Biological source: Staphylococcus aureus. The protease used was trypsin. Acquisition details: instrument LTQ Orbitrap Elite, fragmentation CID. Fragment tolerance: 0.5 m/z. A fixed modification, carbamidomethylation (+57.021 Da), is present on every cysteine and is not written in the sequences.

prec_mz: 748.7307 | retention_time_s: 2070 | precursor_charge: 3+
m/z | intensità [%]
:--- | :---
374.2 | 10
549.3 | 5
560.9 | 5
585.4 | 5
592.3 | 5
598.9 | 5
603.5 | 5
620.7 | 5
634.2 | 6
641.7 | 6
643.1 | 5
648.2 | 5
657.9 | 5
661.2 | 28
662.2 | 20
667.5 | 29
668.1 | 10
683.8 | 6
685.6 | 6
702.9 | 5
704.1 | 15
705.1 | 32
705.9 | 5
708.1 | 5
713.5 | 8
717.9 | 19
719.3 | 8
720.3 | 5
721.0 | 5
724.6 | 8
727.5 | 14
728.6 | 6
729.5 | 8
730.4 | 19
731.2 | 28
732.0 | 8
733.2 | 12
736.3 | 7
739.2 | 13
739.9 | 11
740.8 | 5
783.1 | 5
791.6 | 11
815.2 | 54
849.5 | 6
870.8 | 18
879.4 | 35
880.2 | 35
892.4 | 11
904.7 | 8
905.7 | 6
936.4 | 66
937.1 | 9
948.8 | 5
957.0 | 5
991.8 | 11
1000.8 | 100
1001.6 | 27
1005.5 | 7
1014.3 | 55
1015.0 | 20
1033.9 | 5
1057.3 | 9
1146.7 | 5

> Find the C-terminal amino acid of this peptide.
K, lysine.

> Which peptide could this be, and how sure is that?
MIEIEKPRIETIEISEDAK [very high, 99%]

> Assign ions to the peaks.
y5 (549.3), y9 (1005.5), y14²⁺ (815.2), y15²⁺ (879.4), y16²⁺ (936.4), y17²⁺ (1000.8), y17³⁺ (667.5), y18²⁺ (1057.3), y18³⁺ (705.1), b3 (374.2), b12²⁺ (727.5), b15²⁺ (892.4), b17²⁺ (1014.3), y17-H2O²⁺ (991.8), y7 or b13²⁺ (791.6)

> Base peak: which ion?
The signal at m/z 1000.8 is annotated y17²⁺: the last 17 residues (EIEKPRIETIEISEDAK), charge 2+.

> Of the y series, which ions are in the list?
y5, y9, y14, y15, y16, y17 and y18.

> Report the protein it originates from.
DNA-directed RNA polymerase subunit alpha (rpoA, P66705), residues 1 to 19.